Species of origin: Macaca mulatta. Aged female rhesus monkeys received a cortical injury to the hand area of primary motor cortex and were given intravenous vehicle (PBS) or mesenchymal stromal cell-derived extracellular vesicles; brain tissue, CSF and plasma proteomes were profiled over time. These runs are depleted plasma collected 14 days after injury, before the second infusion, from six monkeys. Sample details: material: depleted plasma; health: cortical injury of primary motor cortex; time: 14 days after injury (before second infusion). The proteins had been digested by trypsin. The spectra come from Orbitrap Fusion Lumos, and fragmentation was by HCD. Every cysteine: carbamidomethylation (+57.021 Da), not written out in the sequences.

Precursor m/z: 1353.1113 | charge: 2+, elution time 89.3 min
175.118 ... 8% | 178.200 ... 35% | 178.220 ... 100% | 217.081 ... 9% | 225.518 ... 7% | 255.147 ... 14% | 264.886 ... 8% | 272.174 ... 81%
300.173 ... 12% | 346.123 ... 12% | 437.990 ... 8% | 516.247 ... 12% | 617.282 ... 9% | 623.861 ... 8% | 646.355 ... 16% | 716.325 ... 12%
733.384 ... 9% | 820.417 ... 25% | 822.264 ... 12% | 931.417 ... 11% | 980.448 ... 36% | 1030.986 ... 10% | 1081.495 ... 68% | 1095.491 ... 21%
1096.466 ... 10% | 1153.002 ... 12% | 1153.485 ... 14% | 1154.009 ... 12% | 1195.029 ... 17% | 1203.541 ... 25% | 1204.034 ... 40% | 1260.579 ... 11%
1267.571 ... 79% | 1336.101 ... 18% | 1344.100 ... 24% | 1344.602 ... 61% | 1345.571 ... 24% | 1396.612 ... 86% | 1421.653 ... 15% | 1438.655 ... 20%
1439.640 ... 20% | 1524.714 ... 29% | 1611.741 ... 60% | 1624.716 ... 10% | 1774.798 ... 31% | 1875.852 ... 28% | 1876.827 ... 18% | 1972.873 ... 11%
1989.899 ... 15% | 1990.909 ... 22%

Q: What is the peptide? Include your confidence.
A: WITDEANTYSKEWTCSSSSSLPR, 0.99

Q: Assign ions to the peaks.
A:
175.118: y(1)
217.081: internal TD
255.147: y(2)-NH3
272.174: y(2)
300.173: b(2)
346.123: internal TDE
516.247: b(4)
646.355: y(6)
716.325: b(6)
733.384: y(7)
820.417: y(8)
931.417: b(8)
980.448: y(9)
1030.986: y(18)++
1081.495: y(10)
1095.491: y(19)++
1153.002: y(20)++
1195.029: y(21)-NH3++
1203.541: y(21)++
1204.034: y(21)++ isotope
1267.571: y(11)
1344.100: parent-H2O++
1344.602: parent-NH3++
1396.612: y(12)
1438.655: b(12)
1524.714: y(13)
1611.741: y(14)
1624.716: b(13)
1774.798: y(15)
1875.852: y(16)
1972.873: b(16)
1989.899: y(17)
1990.909: y(17) isotope

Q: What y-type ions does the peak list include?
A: y1, y2, y6, y7, y8, y9, y10, y11, y12, y13, y14, y15, y16, y17, y18, y19, y20 and y21.

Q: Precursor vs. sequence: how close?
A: The calculated value is m/z 1353.1110, and the resulting error is +0.2 ppm.

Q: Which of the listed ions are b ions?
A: b2, b4, b6, b8, b12, b13 and b16.